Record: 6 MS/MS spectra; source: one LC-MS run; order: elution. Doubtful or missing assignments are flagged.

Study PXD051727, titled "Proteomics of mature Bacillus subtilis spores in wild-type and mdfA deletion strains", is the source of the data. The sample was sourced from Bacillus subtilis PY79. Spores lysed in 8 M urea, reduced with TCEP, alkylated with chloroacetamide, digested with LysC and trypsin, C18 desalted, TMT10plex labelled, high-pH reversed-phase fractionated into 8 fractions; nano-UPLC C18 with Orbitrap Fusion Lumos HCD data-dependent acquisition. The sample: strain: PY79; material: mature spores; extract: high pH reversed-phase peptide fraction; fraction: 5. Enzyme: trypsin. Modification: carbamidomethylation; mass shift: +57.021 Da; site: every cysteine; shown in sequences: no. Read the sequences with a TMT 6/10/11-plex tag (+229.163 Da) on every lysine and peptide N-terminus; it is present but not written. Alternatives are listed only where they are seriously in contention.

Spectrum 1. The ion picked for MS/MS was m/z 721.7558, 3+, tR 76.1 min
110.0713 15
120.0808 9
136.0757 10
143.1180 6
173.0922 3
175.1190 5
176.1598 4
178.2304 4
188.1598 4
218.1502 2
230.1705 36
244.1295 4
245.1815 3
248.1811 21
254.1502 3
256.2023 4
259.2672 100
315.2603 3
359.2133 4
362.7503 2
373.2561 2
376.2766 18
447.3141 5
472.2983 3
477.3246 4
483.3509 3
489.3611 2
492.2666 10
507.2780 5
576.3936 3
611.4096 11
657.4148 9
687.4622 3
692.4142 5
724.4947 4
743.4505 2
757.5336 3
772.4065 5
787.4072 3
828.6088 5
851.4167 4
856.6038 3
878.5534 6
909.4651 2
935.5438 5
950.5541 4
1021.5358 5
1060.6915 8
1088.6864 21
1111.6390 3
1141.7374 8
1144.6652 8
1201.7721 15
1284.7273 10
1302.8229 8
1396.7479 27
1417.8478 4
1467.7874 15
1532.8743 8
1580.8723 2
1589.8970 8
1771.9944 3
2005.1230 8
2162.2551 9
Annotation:
  120.0808 imm F
  175.1190 y1+
  230.1705 cleaved tag
  315.2603 a1+
  757.5336 b3+
  828.6088 a4+
  856.6038 b4+
  935.5438 b14-NH3++
  1021.5358 y9+
  1141.7374 b7+
  2162.2551 precursor+
Sequence: IKGVIGDEVALEFGTR picked at isotope +1
Assignment confidence: 0.40
Other possibilities: none of these - 0.60

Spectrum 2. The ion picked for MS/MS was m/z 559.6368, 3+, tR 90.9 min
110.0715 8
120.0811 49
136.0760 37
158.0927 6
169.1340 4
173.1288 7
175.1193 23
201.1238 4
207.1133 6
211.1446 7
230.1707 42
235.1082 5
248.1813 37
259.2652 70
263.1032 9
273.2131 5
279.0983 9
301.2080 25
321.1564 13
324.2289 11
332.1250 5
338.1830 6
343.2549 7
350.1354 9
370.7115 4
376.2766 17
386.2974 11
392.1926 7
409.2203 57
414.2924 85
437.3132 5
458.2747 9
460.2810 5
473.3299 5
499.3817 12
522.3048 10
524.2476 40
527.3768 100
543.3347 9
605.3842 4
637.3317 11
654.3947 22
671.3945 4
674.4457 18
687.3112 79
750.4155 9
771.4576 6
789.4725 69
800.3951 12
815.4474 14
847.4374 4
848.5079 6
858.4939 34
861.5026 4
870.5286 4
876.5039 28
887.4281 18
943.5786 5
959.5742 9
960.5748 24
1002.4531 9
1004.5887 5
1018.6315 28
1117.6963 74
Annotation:
  120.0811 imm F
  136.0760 imm Y
  158.0927 y1-NH3+
  173.1288 SL-CO internal
  175.1193 y1+
  201.1238 SL internal
  207.1133 AY-CO internal
  230.1707 cleaved tag
  235.1082 AY internal
  263.1032 FD internal
  273.2131 a1+
  279.0983 YD internal
  301.2080 b1+
  321.1564 y2-NH3+
  332.1250 FDS-H2O internal
  338.1830 y2+
  350.1354 FDS internal
  386.2974 a2+
  392.1926 y3-NH3+
  409.2203 y3+
  414.2924 b2+
  499.3817 a3+
  524.2476 y4+
  527.3768 b3+
  674.4457 b4+
  687.3112 y5+
  771.4576 b5-H2O+
  789.4725 b5+
  800.3951 y6+
  848.5079 a6+
  858.4939 b6-H2O+
  876.5039 b6+
  887.4281 y7+
  1002.4531 y8+
Sequence: ALIFDSLYDAYR picked at isotope +1
Assignment confidence: 0.99
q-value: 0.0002 | Protein: Elongation factor 4 (lepA, P37949) | Organism: Bacillus subtilis

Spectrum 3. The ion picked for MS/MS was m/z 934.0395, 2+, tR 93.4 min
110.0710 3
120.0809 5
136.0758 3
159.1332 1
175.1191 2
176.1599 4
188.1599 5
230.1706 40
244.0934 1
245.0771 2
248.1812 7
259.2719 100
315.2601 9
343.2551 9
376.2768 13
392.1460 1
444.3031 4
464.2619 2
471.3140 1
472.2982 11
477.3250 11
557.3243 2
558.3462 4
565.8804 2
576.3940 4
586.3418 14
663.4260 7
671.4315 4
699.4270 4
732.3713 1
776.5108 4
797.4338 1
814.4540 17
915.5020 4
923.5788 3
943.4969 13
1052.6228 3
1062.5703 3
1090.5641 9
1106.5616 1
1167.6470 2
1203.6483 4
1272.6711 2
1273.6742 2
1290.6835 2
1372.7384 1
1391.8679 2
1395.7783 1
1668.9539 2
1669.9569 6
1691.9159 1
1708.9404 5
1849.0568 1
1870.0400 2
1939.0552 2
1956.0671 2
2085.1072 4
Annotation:
  120.0809 imm F
  230.1706 cleaved tag
  244.0934 EN internal
  245.0771 DE internal
  315.2601 a1+
  343.2551 b1+
  376.2768 y1+
  392.1460 DEF internal
  444.3031 a2+
  472.2982 b2+
  477.3250 y2+
  558.3462 a3+
  576.3940 y3+
  586.3418 b3+
  663.4260 y4+
  671.4315 a4+
  699.4270 b4+
  776.5108 y5+
  797.4338 b5-NH3+
  814.4540 b5+
  915.5020 a6+
  923.5788 y6+
  943.4969 b6+
  1052.6228 y7+
  1062.5703 a7+
  1090.5641 b7+
  1167.6470 y8+
  1203.6483 b8+
  1272.6711 b9-H2O+
  1273.6742 b9-H2O+ iso1
  1290.6835 b9+
Sequence: LENIDEFLSVTK picked at isotope +1
Assignment confidence: 0.99
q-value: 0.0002 | Protein: ATP-dependent DNA helicase PcrA (pcrA, O34580) | Organism: Bacillus subtilis

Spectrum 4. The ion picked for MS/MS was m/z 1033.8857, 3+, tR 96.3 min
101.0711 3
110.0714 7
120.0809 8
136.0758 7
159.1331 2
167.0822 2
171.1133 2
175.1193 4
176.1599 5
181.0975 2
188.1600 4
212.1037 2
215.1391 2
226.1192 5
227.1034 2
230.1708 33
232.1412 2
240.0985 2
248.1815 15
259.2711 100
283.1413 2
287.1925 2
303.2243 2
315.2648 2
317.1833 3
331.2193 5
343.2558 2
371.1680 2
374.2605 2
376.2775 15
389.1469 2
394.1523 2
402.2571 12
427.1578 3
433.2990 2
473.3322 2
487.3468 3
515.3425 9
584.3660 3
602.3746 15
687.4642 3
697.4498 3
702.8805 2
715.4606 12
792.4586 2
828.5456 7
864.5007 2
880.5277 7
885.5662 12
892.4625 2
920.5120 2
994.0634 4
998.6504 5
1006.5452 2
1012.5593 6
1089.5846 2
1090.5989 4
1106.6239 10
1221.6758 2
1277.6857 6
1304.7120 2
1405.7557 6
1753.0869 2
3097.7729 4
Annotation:
  136.0758 imm Y
  230.1708 cleaved tag
  303.2243 a1+
  331.2193 b1+
  374.2605 a2+
  376.2775 y1+
  402.2571 b2+
  487.3468 a3+
  515.3425 b3+
  584.3660 b4-H2O+
  602.3746 b4+
  687.4642 a5+
  697.4498 b5-H2O+
  715.4606 b5+
  792.4586 y4-NH3+
  828.5456 b6+
  880.5277 y5+
  885.5662 b7+
  998.6504 b8+
  1106.6239 y7+
Sequence: TAISLLGLLDSEADTM(ox)NPEANYRK picked at isotope +3
Assignment confidence: 0.90
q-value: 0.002 | Protein: Citrate synthase 2 (citZ, P39120) | Organism: Bacillus subtilis

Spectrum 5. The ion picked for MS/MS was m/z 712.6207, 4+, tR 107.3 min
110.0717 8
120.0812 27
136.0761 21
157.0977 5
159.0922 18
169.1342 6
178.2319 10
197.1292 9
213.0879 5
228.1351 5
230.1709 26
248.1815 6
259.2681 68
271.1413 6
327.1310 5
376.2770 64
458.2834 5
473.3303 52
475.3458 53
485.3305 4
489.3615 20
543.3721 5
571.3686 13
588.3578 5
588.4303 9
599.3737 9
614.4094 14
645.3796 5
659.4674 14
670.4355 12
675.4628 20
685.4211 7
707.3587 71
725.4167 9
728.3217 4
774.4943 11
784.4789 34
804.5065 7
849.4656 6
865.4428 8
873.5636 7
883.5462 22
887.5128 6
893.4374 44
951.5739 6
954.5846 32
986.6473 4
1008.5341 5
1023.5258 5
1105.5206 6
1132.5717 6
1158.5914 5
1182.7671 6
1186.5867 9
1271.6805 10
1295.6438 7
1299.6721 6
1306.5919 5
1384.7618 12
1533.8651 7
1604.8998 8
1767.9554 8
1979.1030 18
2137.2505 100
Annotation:
  120.0812 imm F
  136.0761 imm Y
  159.0922 imm W
  230.1709 cleaved tag
  327.1310 PN(deam)N internal
  376.2770 y1+
  475.3458 y2+
  588.4303 y3+
  675.4628 y4+
  707.3587 b4+
  804.5065 y5+
  865.4428 a5+
  893.4374 b5+
  951.5739 y6+
  1105.5206 b7+
  1306.5919 b9+
Sequence: FQSDWPN(deam)NSSQVYLFESLVK
Assignment confidence: 0.85
Other possibilities: FQSDWPNN(deam)SSQVYLFESLVK - 0.10
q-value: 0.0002 | Protein: Sporulation protein YdcC (ydcC, P96619) | Organism: Bacillus subtilis

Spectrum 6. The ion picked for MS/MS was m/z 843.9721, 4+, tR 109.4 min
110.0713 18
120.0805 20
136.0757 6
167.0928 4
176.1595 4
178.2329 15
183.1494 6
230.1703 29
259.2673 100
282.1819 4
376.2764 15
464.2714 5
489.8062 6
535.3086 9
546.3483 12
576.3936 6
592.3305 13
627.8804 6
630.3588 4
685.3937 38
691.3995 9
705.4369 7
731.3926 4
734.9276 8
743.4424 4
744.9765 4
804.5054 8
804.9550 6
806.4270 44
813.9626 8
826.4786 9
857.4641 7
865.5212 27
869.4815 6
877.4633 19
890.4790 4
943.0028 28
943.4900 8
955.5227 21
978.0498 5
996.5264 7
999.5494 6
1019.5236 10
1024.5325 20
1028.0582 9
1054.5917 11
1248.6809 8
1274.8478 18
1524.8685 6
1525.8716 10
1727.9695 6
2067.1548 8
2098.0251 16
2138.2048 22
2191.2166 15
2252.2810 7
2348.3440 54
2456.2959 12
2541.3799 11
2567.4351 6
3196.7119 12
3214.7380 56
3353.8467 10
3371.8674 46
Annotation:
  120.0805 imm F
  230.1703 cleaved tag
  282.1819 PIA internal
  376.2764 y1+
  464.2714 b2+
  535.3086 b3+
  576.3936 y3+
  592.3305 b4+
  691.3995 b5+
  705.4369 y4+
  744.9765 y9++
  804.5054 y5+
  806.4270 b6+
  877.4633 b7+
  978.0498 y13++
  1024.5325 b8+
  1274.8478 y7+
  2252.2810 y16+
  2456.2959 b19+
  2567.4351 y19+
Sequence: SFAGVDAFPIALNTNDVDKIVETVK and a sodium ion in place of a proton (+21.982 Da), position not fixed by the fragments
Assignment confidence: 0.90
Protein: Bifunctional malic/malolactic enzyme (ytsJ, O34962) | Organism: Bacillus subtilis